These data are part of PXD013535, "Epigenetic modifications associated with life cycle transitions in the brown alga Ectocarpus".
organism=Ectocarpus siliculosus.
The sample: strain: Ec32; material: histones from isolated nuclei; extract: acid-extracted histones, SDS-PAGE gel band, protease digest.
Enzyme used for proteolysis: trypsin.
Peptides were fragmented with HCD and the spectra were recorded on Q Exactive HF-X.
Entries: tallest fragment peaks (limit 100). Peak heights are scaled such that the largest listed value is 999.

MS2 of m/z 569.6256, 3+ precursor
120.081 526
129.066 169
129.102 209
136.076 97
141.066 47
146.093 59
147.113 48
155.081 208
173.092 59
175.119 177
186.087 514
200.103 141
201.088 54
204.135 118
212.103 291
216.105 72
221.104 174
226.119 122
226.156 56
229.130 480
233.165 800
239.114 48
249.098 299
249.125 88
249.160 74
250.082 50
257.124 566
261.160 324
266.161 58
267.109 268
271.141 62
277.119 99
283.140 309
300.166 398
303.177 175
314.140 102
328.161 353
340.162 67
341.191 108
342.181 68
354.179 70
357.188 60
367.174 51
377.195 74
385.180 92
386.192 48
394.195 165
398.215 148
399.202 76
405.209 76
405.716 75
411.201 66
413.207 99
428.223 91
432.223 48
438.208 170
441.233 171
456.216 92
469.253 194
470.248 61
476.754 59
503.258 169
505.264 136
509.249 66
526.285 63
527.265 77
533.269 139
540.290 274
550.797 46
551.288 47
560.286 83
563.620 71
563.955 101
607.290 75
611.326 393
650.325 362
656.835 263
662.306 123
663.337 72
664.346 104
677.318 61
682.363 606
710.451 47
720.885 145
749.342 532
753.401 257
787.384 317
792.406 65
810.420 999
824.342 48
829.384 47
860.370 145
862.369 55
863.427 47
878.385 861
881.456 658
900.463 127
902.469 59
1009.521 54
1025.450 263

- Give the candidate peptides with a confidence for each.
    EHKPDTVIHFAEQR 99%

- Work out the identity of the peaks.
  * 175.12 = y1 +R
* 303.18 = y2 +Q
* 432.22 = y3 +E
* 503.26 = y4 +A
* 650.33 = y5 +F
* 787.38 = y6 +H
* 394.20 = y6++
* 900.46 = y7 +I
* 550.80 = y9++ +TV
* 656.84 = y11++ +PD
* 720.89 = y12++ +K
* 267.11 = b2 +EH
* 607.29 = b5 +KPD
* 249.10 = b2-H2O
* 377.20 = b3-H2O
* 902.47 = b8-H2O
* 239.11 = a2
* 563.62 = precursor-H2O+++
* 563.96 = precursor-NH3+++
* 120.08 = immonium F
Probable co-eluting peptide: LFESEQTER, 2+, precursor 569.77. Ions: b2 261.16, y3 405.21, y4 533.27, y5 662.31, y6 749.34, y7 878.39, y8 1025.45